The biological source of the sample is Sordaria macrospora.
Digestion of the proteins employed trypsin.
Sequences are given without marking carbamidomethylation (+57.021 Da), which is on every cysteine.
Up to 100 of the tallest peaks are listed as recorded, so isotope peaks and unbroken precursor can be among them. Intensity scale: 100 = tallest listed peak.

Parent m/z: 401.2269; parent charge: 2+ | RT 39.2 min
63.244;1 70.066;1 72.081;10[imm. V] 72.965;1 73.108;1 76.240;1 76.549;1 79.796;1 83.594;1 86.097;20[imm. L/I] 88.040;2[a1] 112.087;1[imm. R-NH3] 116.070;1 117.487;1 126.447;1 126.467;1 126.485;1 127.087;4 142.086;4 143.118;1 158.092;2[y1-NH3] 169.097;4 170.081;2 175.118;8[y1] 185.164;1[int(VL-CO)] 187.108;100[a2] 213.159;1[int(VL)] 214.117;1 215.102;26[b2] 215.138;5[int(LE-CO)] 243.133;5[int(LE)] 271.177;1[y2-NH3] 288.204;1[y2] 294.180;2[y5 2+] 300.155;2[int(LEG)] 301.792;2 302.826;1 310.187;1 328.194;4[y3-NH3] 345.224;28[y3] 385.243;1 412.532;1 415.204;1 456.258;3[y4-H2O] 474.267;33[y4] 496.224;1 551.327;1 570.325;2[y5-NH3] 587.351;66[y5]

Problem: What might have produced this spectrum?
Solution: DVLEGLR [95%]

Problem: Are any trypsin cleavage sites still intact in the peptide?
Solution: Missed cleavages: none.

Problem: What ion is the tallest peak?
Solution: mz=187.108; ion=a2; description=the first 2 residues (DV), charge 1+, minus CO

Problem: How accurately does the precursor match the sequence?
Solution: The theoretical m/z is 401.2269, which gives an error of 0.0 ppm.

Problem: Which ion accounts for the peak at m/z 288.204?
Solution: The ion y2 gives the peak at m/z 288.204; it corresponds to the last 2 residues (LR), charge 1+.